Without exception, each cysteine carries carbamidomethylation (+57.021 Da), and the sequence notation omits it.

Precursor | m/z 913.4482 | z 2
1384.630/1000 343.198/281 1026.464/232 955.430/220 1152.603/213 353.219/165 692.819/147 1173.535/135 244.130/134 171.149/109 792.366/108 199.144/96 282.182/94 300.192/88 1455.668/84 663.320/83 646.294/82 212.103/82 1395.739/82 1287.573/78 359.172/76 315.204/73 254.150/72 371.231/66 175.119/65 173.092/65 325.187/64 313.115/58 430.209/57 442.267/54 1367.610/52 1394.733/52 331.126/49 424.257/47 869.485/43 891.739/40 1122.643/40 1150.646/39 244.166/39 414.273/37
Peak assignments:
175.119  y1
663.320  y5
792.366  y6
955.430  y7
1026.464  y8
1173.535  y9
1287.573  y10
1384.630  y11
692.819  y11^2+
1455.668  y12
199.144  b2
300.192  b3
371.231  b4
442.267  b5
646.294  y5-NH3
1367.610  y11-NH3
282.182  b3-H2O
353.219  b4-H2O
424.257  b5-H2O
171.149  a2
414.273  a5
173.092  int. TA
212.103  int. PN
244.130  int. TAA
343.198  int. VTAA
359.172  int. PNF
430.209  int. APNF
Match: VVTAAPNFAYEW[Dioxidation]AAQR (prob. 85%)
Calculated mass: 1824.8795 Da; Mass error: +1.3 ppm; Matched intensity: 81%; Backbone bonds with an ion: 11 of 15; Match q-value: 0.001; Precursor neutral mass: 1824.882 Da; Order taken from the database: W12-Q15

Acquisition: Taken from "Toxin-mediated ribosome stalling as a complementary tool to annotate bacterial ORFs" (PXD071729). The material is from Mycobacterium tuberculosis H37Rv. Cleavage enzyme: trypsin. These spectra were measured on Orbitrap Eclipse.